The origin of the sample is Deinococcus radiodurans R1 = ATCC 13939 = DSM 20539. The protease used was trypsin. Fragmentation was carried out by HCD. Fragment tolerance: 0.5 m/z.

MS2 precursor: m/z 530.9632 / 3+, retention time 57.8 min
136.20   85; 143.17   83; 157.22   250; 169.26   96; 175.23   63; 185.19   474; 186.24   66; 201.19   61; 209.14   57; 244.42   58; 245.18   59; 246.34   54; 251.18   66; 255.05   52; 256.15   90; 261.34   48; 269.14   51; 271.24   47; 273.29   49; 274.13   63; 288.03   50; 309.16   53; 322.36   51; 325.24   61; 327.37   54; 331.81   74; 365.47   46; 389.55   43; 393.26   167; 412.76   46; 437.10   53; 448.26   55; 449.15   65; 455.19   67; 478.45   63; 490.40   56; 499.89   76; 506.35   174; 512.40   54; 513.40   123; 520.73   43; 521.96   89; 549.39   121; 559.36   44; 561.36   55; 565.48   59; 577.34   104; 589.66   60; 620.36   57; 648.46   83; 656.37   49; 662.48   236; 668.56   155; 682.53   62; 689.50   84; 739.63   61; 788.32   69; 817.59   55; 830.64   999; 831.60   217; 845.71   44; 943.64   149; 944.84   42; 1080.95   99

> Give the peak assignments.
830.64 y7, 185.19 b2, 157.22 a2 or y1-H2O, 662.48 y5, 831.60 y7+i, 668.56 y12²⁺, 943.64 y8, 256.15 b3 or b6²⁺, 136.20 Y immonium, 648.46 b7, 331.81 y5²⁺, 175.23 y1, 739.63 y14²⁺, 565.48 y4

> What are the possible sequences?
1. LAAPSAHLPAPVQYR (0.99)

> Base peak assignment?
At m/z 830.64: y7, corresponding to the last 7 residues (PAPVQYR), charge 1+.

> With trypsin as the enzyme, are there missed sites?
None present.

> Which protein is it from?
Dihydrolipoamide acetyltransferase component of pyruvate dehydrogenase complex (DR_0032, Q9RYB8), residues 270 to 284.

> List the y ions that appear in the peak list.
y1, y4, y5, y7, y8, y12 and y14.